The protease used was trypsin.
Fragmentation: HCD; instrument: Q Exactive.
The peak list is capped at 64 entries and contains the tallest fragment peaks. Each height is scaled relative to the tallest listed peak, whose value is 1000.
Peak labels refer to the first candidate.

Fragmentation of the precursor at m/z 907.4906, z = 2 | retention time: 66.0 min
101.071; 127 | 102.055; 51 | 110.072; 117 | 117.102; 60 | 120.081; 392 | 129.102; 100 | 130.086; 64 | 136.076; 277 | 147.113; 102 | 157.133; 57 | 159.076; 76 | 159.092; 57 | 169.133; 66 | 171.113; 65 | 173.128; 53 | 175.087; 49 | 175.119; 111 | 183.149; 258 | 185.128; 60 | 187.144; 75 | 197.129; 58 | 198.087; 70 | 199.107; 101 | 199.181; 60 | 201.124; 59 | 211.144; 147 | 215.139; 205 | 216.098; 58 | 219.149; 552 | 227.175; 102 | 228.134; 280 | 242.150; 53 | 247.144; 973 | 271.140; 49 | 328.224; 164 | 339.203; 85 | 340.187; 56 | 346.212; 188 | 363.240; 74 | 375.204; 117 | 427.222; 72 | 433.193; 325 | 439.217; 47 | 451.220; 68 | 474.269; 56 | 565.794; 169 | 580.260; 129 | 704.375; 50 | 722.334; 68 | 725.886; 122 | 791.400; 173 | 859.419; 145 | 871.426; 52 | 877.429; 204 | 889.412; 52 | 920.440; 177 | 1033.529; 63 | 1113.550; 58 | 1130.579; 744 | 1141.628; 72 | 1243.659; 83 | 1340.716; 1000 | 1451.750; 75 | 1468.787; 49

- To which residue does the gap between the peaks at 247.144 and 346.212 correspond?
  The observed gap, 99.068, agrees with the residue mass of valine (V), 99.068.

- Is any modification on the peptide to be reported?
  No, there is none to report.

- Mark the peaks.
  101.071 -> Imm-Q, 102.055 -> Imm-E, 120.081 -> Imm-F, 173.128 -> int SL-CO, 175.119 -> y1, 183.149 -> int PL-CO, 198.087 -> int NT-H2O, 201.124 -> int SL, 211.144 -> int PL, 216.098 -> int NT, 219.149 -> a2, 228.134 -> int VQ, 247.144 -> b2, 339.203 -> int QPL, 340.187 -> int PIE, 346.212 -> b3, 375.204 -> int FVQ, 427.222 -> int PIES, 474.269 -> b4, 565.794 -> y10²⁺, 704.375 -> y6, 725.886 -> y13-H2O²⁺, 791.400 -> y7, 920.440 -> y8, 1033.529 -> y9, 1113.550 -> y10-NH3, 1130.579 -> y10, 1243.659 -> y11, 1340.716 -> y12, 1451.750 -> y13-NH3, 1468.787 -> y13

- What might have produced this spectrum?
    VFVQPLPIESSLNTNR (confidence 99%)